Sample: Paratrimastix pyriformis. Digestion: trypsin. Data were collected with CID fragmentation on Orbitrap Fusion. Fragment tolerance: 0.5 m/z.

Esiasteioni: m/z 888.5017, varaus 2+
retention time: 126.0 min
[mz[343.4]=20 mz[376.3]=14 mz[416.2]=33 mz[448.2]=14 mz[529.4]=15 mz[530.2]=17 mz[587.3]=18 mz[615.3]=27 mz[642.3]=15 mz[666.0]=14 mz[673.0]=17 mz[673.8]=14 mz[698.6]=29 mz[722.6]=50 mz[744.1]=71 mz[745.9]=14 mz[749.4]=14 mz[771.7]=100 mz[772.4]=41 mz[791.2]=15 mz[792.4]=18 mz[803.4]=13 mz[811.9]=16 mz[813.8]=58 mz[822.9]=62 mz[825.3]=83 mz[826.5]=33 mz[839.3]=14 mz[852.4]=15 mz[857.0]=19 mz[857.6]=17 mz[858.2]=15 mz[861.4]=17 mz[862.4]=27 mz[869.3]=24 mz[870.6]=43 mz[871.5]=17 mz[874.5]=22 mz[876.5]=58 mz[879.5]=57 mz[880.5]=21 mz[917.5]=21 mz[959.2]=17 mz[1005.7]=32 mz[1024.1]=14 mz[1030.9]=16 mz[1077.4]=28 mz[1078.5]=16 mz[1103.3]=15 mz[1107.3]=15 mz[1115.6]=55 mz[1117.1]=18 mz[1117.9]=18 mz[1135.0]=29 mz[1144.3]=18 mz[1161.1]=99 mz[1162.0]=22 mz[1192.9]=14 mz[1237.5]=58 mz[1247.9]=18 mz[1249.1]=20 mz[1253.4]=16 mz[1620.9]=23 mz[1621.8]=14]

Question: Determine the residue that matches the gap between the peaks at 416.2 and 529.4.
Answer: The gap equals 113.2 and corresponds to leucine or isoleucine (L/I), which has a residue mass of 113.1.

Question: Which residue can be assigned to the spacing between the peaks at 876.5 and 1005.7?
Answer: The spacing comes out at 129.2. That corresponds to glutamate (E), residue mass 129.0.

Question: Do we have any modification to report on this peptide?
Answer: Yes, it has a TMT 6/10/11-plex tag on the N-terminus and a TMT 6/10/11-plex tag on K11.

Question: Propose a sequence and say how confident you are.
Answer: (tmt)-WLLEESENLGK(tmt)
ID confidence: confident
Also possible: none close

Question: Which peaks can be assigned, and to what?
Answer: y1 376.3, y6 876.5, y7 1005.7, y9 1247.9, b1 416.2, b2 529.4, b4 771.7, p-H2O²⁺ 879.5

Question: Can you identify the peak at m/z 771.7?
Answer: m/z 771.7: b4, the first 4 residues (WLLE), charge 1+.

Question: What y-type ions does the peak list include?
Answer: y1, y6, y7 and y9.

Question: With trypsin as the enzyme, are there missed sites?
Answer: Zero.